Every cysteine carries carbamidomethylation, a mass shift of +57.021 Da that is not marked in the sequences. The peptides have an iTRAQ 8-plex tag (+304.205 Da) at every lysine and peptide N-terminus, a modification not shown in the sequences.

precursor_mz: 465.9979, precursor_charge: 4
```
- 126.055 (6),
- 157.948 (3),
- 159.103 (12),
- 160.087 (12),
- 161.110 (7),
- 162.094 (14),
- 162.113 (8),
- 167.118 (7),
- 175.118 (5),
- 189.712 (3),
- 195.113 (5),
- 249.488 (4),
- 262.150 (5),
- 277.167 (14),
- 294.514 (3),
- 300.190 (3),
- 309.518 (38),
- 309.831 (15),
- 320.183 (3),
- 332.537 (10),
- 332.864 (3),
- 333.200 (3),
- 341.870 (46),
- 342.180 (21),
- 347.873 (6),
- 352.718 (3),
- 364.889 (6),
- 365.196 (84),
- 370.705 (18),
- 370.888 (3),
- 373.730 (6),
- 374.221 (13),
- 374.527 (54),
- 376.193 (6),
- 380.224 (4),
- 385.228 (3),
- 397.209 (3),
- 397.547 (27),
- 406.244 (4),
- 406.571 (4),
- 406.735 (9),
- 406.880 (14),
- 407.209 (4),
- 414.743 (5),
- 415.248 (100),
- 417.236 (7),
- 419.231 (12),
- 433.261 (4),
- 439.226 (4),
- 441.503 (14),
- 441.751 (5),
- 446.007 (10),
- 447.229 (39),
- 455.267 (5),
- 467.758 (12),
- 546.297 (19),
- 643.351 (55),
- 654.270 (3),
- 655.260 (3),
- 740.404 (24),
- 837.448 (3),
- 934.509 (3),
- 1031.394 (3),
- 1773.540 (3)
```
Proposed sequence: RERT(ph)PPPPVANSR
Confidence: very strong
Chemical formula: C69[13C]7H130N26[15N]O25P
Theoretical neutral mass: 1859.9674 Da
Precursor mass error: -2.6 ppm
Bonds covered: 10 of 12
Peaks accounted for: 175.12 y1; 262.15 y2; 376.19 y3; 447.23 y4; 546.30 y5; 643.35 y6; 740.40 y7; 370.71 y7++; 837.45 y8; 419.23 y8++; 934.51 y9; 467.76 y9++; 373.73 b3++; 249.49 b3+++; 309.83 b4+++; 342.18 b5+++; 374.53 b6+++; 406.88 b7+++; 439.23 b8+++; 415.25 b4-H3PO4++; 441.50 precursor-H3PO4++++; 167.12 internal PP-CO; 195.11 internal PP; 407.21 b7+++ isotope; 441.75 precursor-H3PO4++++ isotope

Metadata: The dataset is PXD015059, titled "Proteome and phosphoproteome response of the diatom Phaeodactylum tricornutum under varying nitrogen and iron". The biological source of the sample is Phaeodactylum tricornutum. Sample details: material: cells; fraction: fraction 2. The instrument was LTQ Orbitrap Velos.